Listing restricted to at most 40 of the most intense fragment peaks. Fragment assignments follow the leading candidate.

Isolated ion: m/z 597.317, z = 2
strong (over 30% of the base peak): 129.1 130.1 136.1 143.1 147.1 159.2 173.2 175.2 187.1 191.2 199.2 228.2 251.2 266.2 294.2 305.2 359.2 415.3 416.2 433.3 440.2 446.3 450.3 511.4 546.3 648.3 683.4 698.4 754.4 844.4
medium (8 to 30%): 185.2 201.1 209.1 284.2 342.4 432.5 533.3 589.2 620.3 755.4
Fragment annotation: 129.1: y1-H2O | 147.1: y1 | 185.2: a2 | 284.2: a3 | 294.2: b3-H2O | 305.2: y3 | 342.4: y6²⁺ | 433.3: y4 | 440.2: b4 | 511.4: b5 | 533.3: y10-H2O²⁺ or y10-NH3²⁺ | 546.3: y5 | 589.2: p-NH3²⁺ | 620.3: a6 | 648.3: b6 | 683.4: y6 | 754.4: y7 | 755.4: y7+i
Potential peptides:
* [Ammonia-loss]-QTVQAHLQGTK	0.99
Modified residues: ammonia loss on the N-terminus | Molecular formula: C51H84N16O17 | Share of listed intensity explained: 51% | Species: Mus musculus | Precursor neutral mass: 1192.619 Da

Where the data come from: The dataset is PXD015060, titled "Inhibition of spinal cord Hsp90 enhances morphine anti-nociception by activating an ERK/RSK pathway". Origin (species): Mus musculus. Sample conditions: material: spinal cord lysate; extract: SDS-PAGE gel slice, in-gel trypsin digest. Tandem mass spectra were obtained on Orbitrap Fusion Lumos. MS2 resolution: low (0.5 m/z tolerance).